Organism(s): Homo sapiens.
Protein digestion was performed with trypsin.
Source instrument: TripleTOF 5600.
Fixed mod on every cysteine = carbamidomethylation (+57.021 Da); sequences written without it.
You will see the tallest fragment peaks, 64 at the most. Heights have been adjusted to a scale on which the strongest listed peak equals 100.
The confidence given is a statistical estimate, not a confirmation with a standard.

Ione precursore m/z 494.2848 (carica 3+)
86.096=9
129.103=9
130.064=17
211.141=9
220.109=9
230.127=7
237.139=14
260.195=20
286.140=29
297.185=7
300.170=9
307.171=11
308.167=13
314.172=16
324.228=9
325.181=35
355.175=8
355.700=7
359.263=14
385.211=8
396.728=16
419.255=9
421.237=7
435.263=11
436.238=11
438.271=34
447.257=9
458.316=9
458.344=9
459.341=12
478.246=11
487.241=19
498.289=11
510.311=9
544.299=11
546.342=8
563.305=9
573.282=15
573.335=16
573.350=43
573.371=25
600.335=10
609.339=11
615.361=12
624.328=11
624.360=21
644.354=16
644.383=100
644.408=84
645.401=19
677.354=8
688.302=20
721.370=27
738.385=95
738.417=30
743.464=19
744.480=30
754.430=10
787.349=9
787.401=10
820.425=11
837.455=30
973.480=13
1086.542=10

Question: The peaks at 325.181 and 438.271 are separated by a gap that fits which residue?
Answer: Gap 113.090: leucine or isoleucine (L/I), residue mass 113.084.

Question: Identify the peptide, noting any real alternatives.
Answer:
1. NPILWNVADVVIK | 0.99

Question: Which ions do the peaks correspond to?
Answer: 260.195 is y2 +IK | 359.263 is y3 +V | 573.371 is y5 +DV | 644.408 is y6 +A | 743.464 is y7 +V | 325.181 is b3 +NPI | 438.271 is b4 +L | 624.360 is b5 +W | 738.385 is b6 +N | 837.455 is b7 +V | 129.103 is y1-H2O | 307.171 is b3-H2O | 421.237 is b4-NH3 | 721.370 is b6-NH3 | 820.425 is b7-NH3 | 286.140 is int. VAD | 324.228 is int. PIL | 86.096 is imm L/I

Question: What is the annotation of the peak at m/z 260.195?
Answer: Ion y2 is the peak at m/z 260.195: the last 2 residues (IK), charge 1+.

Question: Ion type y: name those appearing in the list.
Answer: y2, y3, y5, y6 and y7.